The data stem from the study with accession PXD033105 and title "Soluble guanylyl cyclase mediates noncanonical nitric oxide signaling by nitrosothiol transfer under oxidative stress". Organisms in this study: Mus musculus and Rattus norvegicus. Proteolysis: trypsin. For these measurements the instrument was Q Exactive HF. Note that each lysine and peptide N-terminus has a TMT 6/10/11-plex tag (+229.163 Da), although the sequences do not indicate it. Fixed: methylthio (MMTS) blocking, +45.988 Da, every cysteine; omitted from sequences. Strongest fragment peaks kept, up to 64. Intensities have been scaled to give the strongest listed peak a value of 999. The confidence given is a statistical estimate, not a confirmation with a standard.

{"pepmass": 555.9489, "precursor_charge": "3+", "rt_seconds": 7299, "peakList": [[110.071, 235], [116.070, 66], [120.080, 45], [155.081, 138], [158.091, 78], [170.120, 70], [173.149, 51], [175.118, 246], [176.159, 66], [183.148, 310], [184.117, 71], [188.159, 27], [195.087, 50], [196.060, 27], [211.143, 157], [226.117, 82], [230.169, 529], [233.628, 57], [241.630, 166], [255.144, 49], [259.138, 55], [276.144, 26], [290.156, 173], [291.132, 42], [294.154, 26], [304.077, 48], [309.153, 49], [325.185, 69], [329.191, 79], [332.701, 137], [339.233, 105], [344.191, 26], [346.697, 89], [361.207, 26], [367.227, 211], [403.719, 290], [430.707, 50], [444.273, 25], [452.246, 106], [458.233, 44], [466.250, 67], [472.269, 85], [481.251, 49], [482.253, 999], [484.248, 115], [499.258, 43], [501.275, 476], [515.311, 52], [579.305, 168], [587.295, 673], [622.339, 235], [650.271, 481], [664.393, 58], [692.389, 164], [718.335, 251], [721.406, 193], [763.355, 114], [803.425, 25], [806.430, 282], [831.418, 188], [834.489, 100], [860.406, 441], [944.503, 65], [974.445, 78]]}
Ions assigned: 482.253 is b2, 230.169 is whole tag, 650.271 is y6, 501.275 is y5, 860.406 is y8, 183.148 is int. PL-28, 403.719 is b5^2, 806.430 is b5, 175.118 is y1, 110.071 is imm(H), 367.227 is b1, 290.156 is b3^2, 579.305 is b3, 241.630 is b2^2, 692.389 is b4, 211.143 is int. PL, 155.081 is int. PG, 484.248 is y5-17, 763.355 is y7, 452.246 is b6^2, 339.233 is a1, 346.697 is b4^2, 226.117 is int. PGA, 329.191 is y3-18, 158.091 is y1-17, 974.445 is y9, 184.117 is b1^2, 325.185 is int. PLN, 664.393 is a4, 259.138 is y2-17, 430.707 is y8^2, 304.077 is int. CPG
Assignment: HDPLNPLCPGATR [0.99]
Elemental formula: C68[13C]4H117N20[15N]O20S2
Mass error: -4.9 ppm
Matched intensity: 69%
Cleavages seen: 9 of 12
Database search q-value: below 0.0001
Order not fixed by the main ion series: P9-T12